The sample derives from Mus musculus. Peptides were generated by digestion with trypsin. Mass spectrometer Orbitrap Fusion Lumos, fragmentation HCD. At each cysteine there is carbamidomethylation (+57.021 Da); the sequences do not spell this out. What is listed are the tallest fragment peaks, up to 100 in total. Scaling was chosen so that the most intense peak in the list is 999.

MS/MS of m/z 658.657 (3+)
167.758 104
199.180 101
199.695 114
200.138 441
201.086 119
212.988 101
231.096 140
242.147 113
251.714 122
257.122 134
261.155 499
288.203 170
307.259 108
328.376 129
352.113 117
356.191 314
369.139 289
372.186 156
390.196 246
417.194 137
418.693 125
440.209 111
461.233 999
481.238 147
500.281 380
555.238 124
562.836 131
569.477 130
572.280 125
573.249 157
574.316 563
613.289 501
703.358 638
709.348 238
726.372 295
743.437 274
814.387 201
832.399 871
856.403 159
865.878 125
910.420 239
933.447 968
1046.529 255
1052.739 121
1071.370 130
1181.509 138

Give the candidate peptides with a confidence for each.
NLQQEISDLTEQ[Deamidated]IAEGGK, 0.99

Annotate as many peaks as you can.
200.138 [a(2)], 201.086 [internal AE], 231.096 [internal TE], 242.147 [internal LQ], 257.122 [internal QQ], 261.155 [y(3)], 356.191 [b(3)], 372.186 [y(4)-H2O], 390.196 [y(4)], 417.194 [internal SDLT], 461.233 [y(5)], 572.280 [y(11)-H2O 2+], 574.316 [y(6)], 613.289 [b(5)], 703.358 [y(7)], 709.348 [b(6)-NH3], 726.372 [b(6)], 814.387 [y(8)-H2O], 832.399 [y(8)], 910.420 [b(8)-H2O], 933.447 [y(9)], 1046.529 [y(10)]

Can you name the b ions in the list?
b3, b5 and b6.

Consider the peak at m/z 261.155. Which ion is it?
The ion y(3) gives the peak at m/z 261.155; it corresponds to the last 3 residues (GGK), charge 1+.